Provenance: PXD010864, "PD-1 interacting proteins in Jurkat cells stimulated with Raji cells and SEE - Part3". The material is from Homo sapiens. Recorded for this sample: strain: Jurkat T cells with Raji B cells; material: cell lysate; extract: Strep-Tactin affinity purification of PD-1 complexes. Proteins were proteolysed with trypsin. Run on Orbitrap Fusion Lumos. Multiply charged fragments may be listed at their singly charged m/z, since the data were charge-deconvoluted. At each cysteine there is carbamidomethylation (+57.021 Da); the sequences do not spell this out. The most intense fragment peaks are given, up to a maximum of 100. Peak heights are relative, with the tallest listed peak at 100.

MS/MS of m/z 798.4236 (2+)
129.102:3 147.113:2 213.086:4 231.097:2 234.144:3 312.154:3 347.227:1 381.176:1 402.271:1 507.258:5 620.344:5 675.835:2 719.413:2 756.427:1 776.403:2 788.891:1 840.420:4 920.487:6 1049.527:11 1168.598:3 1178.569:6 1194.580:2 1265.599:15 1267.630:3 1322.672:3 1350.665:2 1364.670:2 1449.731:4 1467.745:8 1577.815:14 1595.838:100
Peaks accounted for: 1595.838 (prec) | 1467.745 (y14) | 840.420 (y8) | 1449.731 (b14) | 1168.598 (y11) | 129.102 (y1-H2O) | 312.154 (b3-NH3) | 1322.672 (a13) | 1350.665 (b13) | 147.113 (y1) | 675.835 (b13^2) | 1194.580 (b11) | 402.271 (y4) | 756.427 (b7)
Best candidate: KAEVNTIPGFDGVVK plus a sodium ion in place of a proton (+21.982 Da), site not determined
Conf.: 0.40
Alternative assignments: nothing close
Precursor neutral mass: 1594.833 Da